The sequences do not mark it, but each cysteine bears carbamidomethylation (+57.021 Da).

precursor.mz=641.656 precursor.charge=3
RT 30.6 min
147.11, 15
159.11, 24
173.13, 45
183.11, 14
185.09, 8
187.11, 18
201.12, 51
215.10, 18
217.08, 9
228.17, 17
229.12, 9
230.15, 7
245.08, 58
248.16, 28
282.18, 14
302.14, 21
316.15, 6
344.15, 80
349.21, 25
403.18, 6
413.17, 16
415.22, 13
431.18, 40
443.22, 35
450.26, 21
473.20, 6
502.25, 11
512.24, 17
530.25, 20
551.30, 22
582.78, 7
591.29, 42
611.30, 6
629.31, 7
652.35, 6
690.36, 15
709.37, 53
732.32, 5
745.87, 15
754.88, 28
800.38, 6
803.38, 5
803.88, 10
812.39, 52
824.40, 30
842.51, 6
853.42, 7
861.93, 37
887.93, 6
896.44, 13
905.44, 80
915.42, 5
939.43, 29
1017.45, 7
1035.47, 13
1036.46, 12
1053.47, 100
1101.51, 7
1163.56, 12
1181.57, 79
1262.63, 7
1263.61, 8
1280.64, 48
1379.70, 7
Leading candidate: ISVDEVVKNDDGTTTTTK
Probability correct: 99%
Elemental formula: C79H135N21O34 | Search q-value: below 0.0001 | Organism: Gibberella zeae | Observed mass: 1921.946 Da | Stretches of unproven order: none
Peak identities: 147.11: y1; 159.11: int. SV-CO; 173.13: a2; 183.11: b2-H2O; 187.11: int. SV; 201.12: b2; 215.10: int. VD; 217.08: int. DE-CO; 228.17: int. VK; 229.12: int. EV; 230.15: y2-H2O; 245.08: int. DE; 248.16: y2; 282.18: b3-H2O; 302.14: int. SVD; 344.15: int. VDE; 349.21: y3; 415.22: b4; 431.18: int. SVDE; 443.22: int. VDEV; 450.26: y4; 473.20: int. KNDD; 551.30: y5; 591.29: y11(2+); 652.35: y6; 690.36: y13(2+); 709.37: y7; 745.87: y14-H2O(2+); 754.88: y14(2+); 803.38: y15-H2O(2+); 803.88: y15-NH3(2+); 812.39: y15(2+); 824.40: y8; 861.93: y16(2+); 896.44: y17-H2O(2+); 905.44: y17(2+); 939.43: y9; 1035.47: y10-H2O; 1053.47: y10; 1163.56: y11-H2O; 1181.57: y11; 1262.63: y12-H2O; 1263.61: y12-NH3; 1280.64: y12; 1379.70: y13

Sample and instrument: Derived from Fusarium graminearum. The study characterises heat shock-induced stress granule-like structures in the wheat pathogen Fusarium graminearum, using purification followed by RNA-seq and proteomics. Proteins in the stress granule-enriched fraction were compared with whole-cell lysate under heat shock to find putative stress granule components, such as the mRNA export factor FgYra1. The sample: extract: stress granule-enriched fraction. The digestion used trypsin. What were the spectra measured on? Q Exactive.